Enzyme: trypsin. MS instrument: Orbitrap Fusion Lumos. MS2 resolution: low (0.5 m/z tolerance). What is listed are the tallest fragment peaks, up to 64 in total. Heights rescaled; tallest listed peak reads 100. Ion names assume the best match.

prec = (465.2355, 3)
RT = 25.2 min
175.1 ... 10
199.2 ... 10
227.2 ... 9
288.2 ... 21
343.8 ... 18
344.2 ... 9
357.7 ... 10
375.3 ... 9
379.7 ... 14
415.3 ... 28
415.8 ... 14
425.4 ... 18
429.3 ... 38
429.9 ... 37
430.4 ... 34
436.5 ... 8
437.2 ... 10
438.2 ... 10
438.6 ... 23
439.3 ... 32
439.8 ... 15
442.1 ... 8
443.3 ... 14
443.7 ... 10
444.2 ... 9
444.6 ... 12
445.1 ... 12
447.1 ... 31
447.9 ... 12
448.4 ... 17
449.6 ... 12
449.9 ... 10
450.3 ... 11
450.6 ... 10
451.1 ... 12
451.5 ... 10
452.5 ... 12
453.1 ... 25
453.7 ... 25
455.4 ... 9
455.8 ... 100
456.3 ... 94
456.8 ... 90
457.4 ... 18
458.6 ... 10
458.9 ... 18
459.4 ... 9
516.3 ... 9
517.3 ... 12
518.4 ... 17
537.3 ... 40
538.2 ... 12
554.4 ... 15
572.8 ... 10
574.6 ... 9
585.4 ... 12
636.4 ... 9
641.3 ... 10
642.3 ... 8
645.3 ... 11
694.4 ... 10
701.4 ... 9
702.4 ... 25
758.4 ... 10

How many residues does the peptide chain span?
The peptide is 12 residues long.

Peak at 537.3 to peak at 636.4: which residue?
The residue matching the gap of 99.1 is valine (V), residue mass 99.1.

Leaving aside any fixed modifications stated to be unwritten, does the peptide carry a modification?
Yes, it is modified: carbamidomethylation on C9.

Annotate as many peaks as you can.
175.1 [y1 +R] | 537.3 [y4 +C(cam)MA] | 636.4 [y5 +V] | 375.3 [y6^2 +L] | 439.3 [y7^2 +Q] | 517.3 [b5] | 645.3 [b6 +Q] | 758.4 [b7 +L] | 379.7 [b7^2] | 429.3 [b8^2 +V] | 538.2 [y4+i]

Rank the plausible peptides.
KSDSVQLVC(cam)MAR
Probability: 99%

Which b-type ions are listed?
b5, b6, b7 and b8.